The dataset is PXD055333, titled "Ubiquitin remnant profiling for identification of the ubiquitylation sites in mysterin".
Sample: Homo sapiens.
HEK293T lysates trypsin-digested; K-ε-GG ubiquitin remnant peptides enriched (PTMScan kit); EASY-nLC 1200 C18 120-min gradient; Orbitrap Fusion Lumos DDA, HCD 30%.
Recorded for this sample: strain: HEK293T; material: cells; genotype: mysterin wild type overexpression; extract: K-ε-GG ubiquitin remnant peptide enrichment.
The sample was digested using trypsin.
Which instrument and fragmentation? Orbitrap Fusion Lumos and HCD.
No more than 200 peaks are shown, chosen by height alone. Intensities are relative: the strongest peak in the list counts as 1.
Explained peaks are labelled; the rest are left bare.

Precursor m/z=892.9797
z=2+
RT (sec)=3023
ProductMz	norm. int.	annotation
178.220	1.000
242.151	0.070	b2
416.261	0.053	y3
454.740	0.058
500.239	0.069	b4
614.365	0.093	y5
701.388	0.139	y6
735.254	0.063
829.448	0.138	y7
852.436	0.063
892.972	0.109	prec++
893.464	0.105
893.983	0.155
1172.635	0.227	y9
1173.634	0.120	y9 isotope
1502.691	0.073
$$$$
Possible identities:
1. LQEEITK(+114.04)QSPTLQR (prob. 0.99)
Mods: a diglycine remnant of ubiquitin on K7; Theoretical neutral mass: 1783.9428 Da; Cleavages seen: 7 of 13; Protein match: Ubiquitin carboxyl-terminal hydrolase 14 (USP14, P54578); Location: 294-307; Taxon: Homo sapiens